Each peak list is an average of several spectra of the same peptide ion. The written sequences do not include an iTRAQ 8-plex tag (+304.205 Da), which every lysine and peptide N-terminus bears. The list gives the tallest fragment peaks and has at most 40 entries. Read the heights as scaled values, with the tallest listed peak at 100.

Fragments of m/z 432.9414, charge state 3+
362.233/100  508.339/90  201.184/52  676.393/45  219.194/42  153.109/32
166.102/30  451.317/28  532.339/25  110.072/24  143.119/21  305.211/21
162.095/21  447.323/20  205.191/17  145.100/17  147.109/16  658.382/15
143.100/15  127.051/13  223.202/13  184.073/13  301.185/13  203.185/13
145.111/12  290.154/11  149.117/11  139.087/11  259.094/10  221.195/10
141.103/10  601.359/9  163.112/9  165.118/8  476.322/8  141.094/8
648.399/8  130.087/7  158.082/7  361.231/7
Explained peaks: y1 +K (451.317) | y2 +G (508.339) | b1 +G (362.233) | b3 +IG (532.339) | b5 +SG (676.393) | b4-H2O (601.359) | b5-H2O (658.382) | a2 (447.323) | a5 (648.399) | tag ion (305.211)
Peptide: GIGSGLGK
Posterior probability: 0.99
Formula: C43[13C]14H101N15[15N]2O16 | Calculated mass: 1295.8023 Da | Intensity explained: 43% | Cleavages seen: 5 of 7

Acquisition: The sample is from Escherichia coli. Peptides were fragmented with HCD.